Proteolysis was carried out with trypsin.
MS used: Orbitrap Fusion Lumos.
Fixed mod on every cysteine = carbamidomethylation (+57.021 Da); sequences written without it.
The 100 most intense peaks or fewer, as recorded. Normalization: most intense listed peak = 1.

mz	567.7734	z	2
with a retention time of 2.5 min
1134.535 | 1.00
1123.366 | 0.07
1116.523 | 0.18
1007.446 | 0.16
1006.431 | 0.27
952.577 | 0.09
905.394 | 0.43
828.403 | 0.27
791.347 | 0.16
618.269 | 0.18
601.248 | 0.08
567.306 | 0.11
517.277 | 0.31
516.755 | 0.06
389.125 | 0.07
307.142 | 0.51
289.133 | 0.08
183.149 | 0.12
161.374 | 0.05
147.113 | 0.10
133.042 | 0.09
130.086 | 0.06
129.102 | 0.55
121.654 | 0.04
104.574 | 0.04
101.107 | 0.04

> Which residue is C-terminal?
K, lysine.

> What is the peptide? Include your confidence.
KTNGGCPICK (firm, 99%)

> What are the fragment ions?
y1+ (147.11) | y2+ (307.14) | y4+ (517.28) | y7+ (791.35) | y8+ (905.39) | y9+ (1006.43) | b6+ (618.27) | b8+ (828.40) | y1-H2O+ (129.10) | y1-NH3+ (130.09) | y2-H2O+ (289.13) | b6-NH3+ (601.25) | a1+ (101.11) | precursor+ (1134.54) | int. NGGC (389.13) | imm(C(cam)) (133.04)

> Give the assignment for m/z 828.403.
The annotation at m/z 828.403 is b8+, which stands for the first 8 residues (KTNGGCPI), charge 1+.

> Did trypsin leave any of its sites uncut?
It contains 1, located after K1.

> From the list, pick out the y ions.
y1, y2, y4, y7, y8 and y9.